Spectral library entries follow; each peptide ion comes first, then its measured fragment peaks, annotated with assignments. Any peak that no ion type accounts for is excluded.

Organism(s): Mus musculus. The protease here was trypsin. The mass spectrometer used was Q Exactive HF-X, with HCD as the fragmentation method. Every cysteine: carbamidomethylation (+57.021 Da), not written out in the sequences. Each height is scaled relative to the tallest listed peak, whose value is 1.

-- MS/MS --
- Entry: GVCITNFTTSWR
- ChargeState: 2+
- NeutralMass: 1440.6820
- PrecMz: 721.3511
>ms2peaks
120.081(0.32) [immonium F]
129.102(0.48) [a(2)]
133.043(0.51) [immonium C(cam)]
157.097(0.10) [b(2)]
159.092(0.05) [immonium W]
175.120(0.13) [y(1)]
187.145(0.05) [internal IT-CO]
215.139(0.07) [internal IT]
216.098(0.03) [internal TN]
246.127(0.42) [internal CI-CO]
249.123(0.03) [internal FT]
274.122(0.15) [internal CI]
289.134(0.05) [a(3)]
317.128(0.66) [b(3)]
357.158(0.04) [internal CIT-H2O]
361.199(0.06) [y(2)]
375.169(0.08) [internal CIT]
402.220(0.03) [a(4)]
430.217(0.03) [b(4)]
448.229(0.13) [y(3)]
531.264(0.04) [b(5)]
532.247(0.02) [y(4)-NH3]
549.279(0.13) [y(4)]
634.299(0.06) [y(10)-H2O²⁺]
634.794(0.07) [y(10)-NH3²⁺]
643.307(0.03) [y(10)²⁺]
650.324(0.32) [y(5)]
712.346(0.03) [p-H2O²⁺]
797.395(0.24) [y(6)]
911.439(0.45) [y(7)]
994.478(0.02) [b(9)]
995.459(0.07) [y(8)-NH3]
1012.485(1.00) [y(8)]
1125.572(0.32) [y(9)]
1285.601(0.13) [y(10)]
Posterior probability: 99%

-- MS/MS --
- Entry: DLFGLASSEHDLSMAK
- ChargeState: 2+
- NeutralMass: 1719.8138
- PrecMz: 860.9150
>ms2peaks
120.081(0.61) [immonium F]
129.102(0.54) [y(1)-H2O]
130.086(0.18) [y(1)-NH3]
147.113(0.46) [y(1)]
200.140(0.20) [y(2)-H2O]
201.124(0.68) [a(2)]
218.150(0.95) [y(2)]
229.119(1.00) [b(2)]
318.179(0.16) [internal LFG]
376.185(0.27) [b(3)]
433.209(0.79) [b(4)]
436.221(0.22) [y(4)]
518.301(0.23) [a(5)]
546.295(0.26) [b(5)]
549.304(0.18) [y(5)]
588.273(0.20) [y(11)²⁺]
644.811(0.17) [y(12)²⁺]
673.324(0.48) [y(13)²⁺]
746.859(0.69) [y(14)²⁺]
801.393(0.22) [y(7)]
852.413(0.16) [p-NH3²⁺]
930.439(0.16) [y(8)]
1017.465(0.31) [y(9)]
1104.502(0.93) [y(10)]
1175.536(0.98) [y(11)]
1345.642(0.49) [y(13)]
1492.714(0.15) [y(14)]
Posterior probability: 99%

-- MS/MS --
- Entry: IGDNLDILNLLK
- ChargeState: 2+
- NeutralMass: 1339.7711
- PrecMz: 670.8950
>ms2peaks
129.103(0.71) [y(1)-H2O]
130.086(0.20) [y(1)-NH3]
143.118(0.35) [a(2)]
147.113(0.41) [y(1)]
171.113(0.35) [b(2)]
242.185(0.09) [y(2)-H2O]
260.197(0.27) [y(2)]
286.141(0.16) [b(3)]
287.099(0.19) [internal GDN]
341.218(0.13) [internal ILN]
372.187(0.13) [a(4)]
373.279(0.09) [y(3)]
383.154(0.21) [b(4)-NH3]
400.183(0.31) [b(4)]
456.246(0.12) [internal NLDI]
485.272(0.16) [a(5)]
487.324(0.33) [y(4)]
496.241(0.12) [b(5)-NH3]
513.265(0.11) [b(5)]
600.414(0.34) [y(5)]
611.256(0.08) [b(6)-NH3]
628.299(0.13) [b(6)]
662.380(0.08) [p-NH3²⁺]
713.496(0.34) [y(6)]
724.359(0.12) [b(7)-NH3]
828.521(1.00) [y(7)]
941.601(0.25) [y(8)]
1055.641(0.16) [y(9)]
1170.663(0.16) [y(10)]
1227.698(0.46) [y(11)]
Posterior probability: 99%